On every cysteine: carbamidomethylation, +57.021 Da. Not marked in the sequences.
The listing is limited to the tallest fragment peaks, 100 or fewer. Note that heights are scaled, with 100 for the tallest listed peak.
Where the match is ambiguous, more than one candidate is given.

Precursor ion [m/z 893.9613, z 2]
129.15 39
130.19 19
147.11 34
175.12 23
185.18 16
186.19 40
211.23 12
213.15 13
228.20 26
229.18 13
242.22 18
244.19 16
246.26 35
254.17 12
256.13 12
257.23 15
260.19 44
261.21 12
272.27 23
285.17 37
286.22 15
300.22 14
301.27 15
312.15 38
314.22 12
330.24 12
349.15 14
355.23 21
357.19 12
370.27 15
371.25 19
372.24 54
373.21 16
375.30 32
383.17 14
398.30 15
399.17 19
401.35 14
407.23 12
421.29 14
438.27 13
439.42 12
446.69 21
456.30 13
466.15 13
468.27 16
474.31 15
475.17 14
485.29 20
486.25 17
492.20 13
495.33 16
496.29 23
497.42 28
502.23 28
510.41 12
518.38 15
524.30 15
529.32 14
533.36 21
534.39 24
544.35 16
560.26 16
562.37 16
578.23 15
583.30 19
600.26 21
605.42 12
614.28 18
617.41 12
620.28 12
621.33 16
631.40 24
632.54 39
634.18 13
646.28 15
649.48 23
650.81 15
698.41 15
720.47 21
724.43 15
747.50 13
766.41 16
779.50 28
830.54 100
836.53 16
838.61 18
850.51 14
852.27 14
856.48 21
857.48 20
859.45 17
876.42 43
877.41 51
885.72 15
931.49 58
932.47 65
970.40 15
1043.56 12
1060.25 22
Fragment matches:
147.11 → y1
260.19 → y2
533.36 → y5
632.54 → y6
931.49 → y9
186.19 → b2
257.23 → b3
372.24 → b4
485.29 → b5
600.26 → b6
856.48 → b8
129.15 → y1-18
242.22 → y2-18
355.23 → b4-17
468.27 → b5-17
583.30 → b6-17
373.21 → b4 iso1
Peptide: ANADLDKQPDSVSSVLK [0.99]
PTMs: none
Molecular formula: C75H127N21O29
Calculated monoisotopic mass: 1785.9109 Da
Precursor error: -1.6 ppm
Neutral mass: 1785.908 Da

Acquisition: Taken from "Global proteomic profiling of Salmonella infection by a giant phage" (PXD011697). Sample species: Salmonella phage SPN3US. The sample: material: cells; medium: M9CA medium with glucose. The proteins underwent trypsin digestion. Spectra from Orbitrap Fusion Lumos. Fragment tolerance: 0.5 m/z.